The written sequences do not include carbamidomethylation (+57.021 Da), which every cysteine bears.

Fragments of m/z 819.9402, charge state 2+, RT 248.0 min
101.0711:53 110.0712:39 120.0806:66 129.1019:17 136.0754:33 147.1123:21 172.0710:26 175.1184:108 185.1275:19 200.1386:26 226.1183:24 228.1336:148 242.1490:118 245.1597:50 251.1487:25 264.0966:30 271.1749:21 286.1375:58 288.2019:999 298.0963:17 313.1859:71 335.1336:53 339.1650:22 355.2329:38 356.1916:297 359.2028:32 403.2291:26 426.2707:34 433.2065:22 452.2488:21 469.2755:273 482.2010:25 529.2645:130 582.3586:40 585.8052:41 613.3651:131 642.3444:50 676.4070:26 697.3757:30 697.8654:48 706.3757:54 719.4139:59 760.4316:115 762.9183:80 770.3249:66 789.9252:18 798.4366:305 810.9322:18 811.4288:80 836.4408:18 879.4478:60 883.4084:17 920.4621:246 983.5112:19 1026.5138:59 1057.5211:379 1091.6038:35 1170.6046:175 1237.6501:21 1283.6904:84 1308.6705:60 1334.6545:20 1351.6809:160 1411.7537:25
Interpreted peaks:
175.12: y1
288.20: y2
403.23: y3
613.37: y5
760.43: y6
920.46: y7
1057.52: y8
529.26: y8++
1170.60: y9
585.81: y9++
1283.69: y10
642.34: y10++
1411.75: y11
706.38: y11++
762.92: y12++
228.13: b2
356.19: b3
469.28: b4
582.36: b5
719.41: b6
879.45: b7
1026.51: b8
1351.68: b11
271.17: y2-NH3
697.38: y11-H2O++
697.87: y11-NH3++
339.17: b3-NH3
452.25: b4-NH3
1334.65: b11-NH3
200.14: a2
810.93: parent-H2O++
811.43: parent-NH3++
242.15: int(LQ)
251.15: int(LH)
298.10: int(HC)
355.23: int(LQL)
101.07: immonium Q
110.07: immonium H
120.08: immonium F
Best hit: (carb)-ALQLLHCFPLDIR
Chance of being right: 99%
Runners-up: n/a
Calculated monoisotopic mass: 1637.8712 Da
Mass error: -3.3 ppm
Order not shown by the fragments: P9-L10

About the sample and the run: The specimen is from Homo sapiens. Sample details: material: cell line; strain: 59M. enzyme=trypsin. Fragmentation method: HCD.